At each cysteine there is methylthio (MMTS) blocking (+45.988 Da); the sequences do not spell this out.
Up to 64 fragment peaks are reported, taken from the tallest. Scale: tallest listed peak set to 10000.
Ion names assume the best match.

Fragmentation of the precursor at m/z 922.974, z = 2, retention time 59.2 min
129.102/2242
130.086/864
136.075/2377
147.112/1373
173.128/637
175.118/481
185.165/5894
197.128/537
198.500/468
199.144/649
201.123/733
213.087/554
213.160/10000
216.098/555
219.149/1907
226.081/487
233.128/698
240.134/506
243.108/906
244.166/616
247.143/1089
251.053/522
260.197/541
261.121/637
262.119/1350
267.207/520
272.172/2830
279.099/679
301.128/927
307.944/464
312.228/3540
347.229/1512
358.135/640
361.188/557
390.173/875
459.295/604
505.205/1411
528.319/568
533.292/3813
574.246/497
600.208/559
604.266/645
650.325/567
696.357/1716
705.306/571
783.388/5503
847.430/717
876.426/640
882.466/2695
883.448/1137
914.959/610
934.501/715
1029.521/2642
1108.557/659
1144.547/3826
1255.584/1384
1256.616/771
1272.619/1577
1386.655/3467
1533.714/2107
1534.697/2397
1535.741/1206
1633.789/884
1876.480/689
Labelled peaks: 147.112 (y1+ +K) | 347.229 (y3+ +TV) | 533.292 (y5+ +GE) | 696.357 (y6+ +Y) | 783.388 (y7+ +S) | 882.466 (y8+ +V) | 1029.521 (y9+ +F) | 1144.547 (y10+ +D) | 1272.619 (y11+ +Q) | 1386.655 (y12+ +N) | 1533.714 (y13+ +F) | 213.160 (b2+ +IV) | 312.228 (b3+ +V) | 459.295 (b4+ +F) | 129.102 (y1-H2O+) | 130.086 (y1-NH3+) | 1255.584 (y11-NH3+) | 185.165 (a2+) | 173.128 (internal TV-CO) | 199.144 (internal VV) | 201.123 (internal TV) | 219.149 (internal VF-CO) | 243.108 (internal NQ) | 247.143 (internal VF) | 262.119 (internal FN) | 358.135 (internal NQD) | 361.188 (internal VFN) | 505.205 (internal FNQD) | 136.075 (imm. Y)
Candidate: IVVFNQDFVSYGETVK
Confidence: almost certain, 99%
Modifications: none; Elemental formula: C86H129N19O26; Calculated monoisotopic mass: 1843.9356 Da; Matched intensity: 71%; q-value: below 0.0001; Protein's organism: Diaphorina citri; Neutral mass: 1843.933 Da; Order not shown by the fragments: I1-V2, G12-E13, T14-V15

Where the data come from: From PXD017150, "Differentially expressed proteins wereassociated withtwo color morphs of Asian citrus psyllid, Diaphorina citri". Source species: Diaphorina citri. The protease here was trypsin. Mass spectrometer used: Q Exactive.